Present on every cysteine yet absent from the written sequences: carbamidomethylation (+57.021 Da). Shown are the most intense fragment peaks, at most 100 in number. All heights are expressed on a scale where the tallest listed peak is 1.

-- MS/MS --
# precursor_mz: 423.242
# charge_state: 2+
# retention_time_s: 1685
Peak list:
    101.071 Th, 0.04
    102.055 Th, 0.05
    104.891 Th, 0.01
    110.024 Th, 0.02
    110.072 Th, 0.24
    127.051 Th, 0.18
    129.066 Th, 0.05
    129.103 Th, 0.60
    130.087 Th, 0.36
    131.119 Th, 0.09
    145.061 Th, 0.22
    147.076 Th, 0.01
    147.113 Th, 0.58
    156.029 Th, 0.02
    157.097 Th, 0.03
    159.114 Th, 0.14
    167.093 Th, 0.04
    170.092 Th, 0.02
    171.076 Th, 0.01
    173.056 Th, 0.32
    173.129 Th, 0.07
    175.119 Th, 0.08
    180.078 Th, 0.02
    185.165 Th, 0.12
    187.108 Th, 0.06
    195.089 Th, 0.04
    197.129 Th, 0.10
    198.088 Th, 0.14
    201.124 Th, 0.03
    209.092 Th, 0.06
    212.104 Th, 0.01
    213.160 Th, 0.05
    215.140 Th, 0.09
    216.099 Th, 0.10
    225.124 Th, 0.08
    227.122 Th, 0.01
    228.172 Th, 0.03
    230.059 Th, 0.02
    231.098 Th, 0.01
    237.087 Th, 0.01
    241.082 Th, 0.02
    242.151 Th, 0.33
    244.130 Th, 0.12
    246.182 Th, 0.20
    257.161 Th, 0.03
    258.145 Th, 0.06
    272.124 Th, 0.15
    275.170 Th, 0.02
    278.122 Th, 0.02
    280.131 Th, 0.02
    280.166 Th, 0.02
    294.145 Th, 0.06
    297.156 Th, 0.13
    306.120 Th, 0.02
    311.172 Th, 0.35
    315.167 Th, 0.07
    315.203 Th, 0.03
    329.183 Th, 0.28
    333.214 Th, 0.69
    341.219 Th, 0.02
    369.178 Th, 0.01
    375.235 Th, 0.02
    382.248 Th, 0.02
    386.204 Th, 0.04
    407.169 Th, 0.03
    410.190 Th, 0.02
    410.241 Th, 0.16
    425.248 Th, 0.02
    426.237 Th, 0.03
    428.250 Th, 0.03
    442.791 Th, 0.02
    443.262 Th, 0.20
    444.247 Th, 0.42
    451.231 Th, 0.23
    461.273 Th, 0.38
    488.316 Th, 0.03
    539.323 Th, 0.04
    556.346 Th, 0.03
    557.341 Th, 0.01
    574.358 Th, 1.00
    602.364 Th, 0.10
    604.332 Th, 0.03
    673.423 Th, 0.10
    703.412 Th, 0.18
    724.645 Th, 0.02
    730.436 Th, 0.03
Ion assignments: y(1) +K 147.113, y(2) +V 246.182, y(3) +S 333.214, y(4) +Q 461.273, y(5) +I 574.358, y(6) +V 673.423, b(2) +DG 173.056, b(3) +V 272.124, y(1)-H2O 129.103, y(1)-NH3 130.087, y(2)-H2O 228.172, y(3)-H2O 315.203, y(4)-H2O 443.262, y(4)-NH3 444.247, y(5)-H2O 556.346, a(2) 145.061, a(3) 244.130, internal-GV 157.097, internal-SV-CO 159.114, internal-VI-CO 185.165, internal-SV 187.108, internal-QS-H2O 198.088, internal-VI 213.160, internal-QS 216.099, internal-IQ 242.151, internal-QSV-H2O 297.156, internal-IQS-H2O 311.172, internal-QSV 315.167, internal-IQS 329.183, internal-VIQ 341.219, internal-VIQS 428.250, Q immonium 101.071
Peptide candidates: {"DGVIQSVK": 0.99}
Modifications: none
Theoretical neutral mass: 844.4654 Da
Bonds covered: 6 of 7
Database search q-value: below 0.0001
Residues whose order the peaks leave open: D1-G2

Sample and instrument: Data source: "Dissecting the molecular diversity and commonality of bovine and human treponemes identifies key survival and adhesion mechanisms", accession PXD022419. Recorded for this sample: material: cell pellet. enzyme=trypsin. Instrument for these spectra: Q Exactive.